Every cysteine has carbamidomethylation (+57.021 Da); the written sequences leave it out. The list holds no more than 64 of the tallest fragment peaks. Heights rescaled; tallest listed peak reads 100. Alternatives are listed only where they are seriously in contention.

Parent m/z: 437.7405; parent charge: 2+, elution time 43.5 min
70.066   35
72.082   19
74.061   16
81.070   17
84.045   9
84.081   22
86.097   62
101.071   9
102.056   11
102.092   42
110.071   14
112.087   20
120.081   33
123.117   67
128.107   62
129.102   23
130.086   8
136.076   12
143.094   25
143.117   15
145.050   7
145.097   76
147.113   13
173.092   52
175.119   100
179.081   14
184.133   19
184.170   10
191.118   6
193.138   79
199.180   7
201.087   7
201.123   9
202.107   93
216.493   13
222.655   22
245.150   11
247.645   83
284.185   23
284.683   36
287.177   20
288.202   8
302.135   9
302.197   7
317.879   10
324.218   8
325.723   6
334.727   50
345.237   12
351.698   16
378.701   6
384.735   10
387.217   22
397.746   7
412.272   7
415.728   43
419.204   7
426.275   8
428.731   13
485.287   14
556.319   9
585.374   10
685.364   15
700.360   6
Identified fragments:
* 175.119 = y1 +R
* 287.177 = y4²⁺ +ELR
* 351.698 = y5²⁺ +E
* 173.092 = b2 +AT
* 302.135 = b3 +E
* 700.360 = b6 +ELR
* 556.319 = y4-NH3
* 685.364 = y5-NH3
* 145.097 = a2
* 428.731 = prec-H2O²⁺
* 74.061 = immonium T
* 84.045 = immonium E-H2O
* 86.097 = immonium L/I
* 102.056 = immonium E
* 112.087 = immonium R-NH3
Sequence: ATEELRR
Confidence: 65%
Runners-up: -

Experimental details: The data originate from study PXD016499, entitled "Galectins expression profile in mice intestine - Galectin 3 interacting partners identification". Source species: Mus musculus. Experimental condition: strain: C57BL/6; material: jejunum enterocytes. Protease: trypsin. Fragmented by HCD.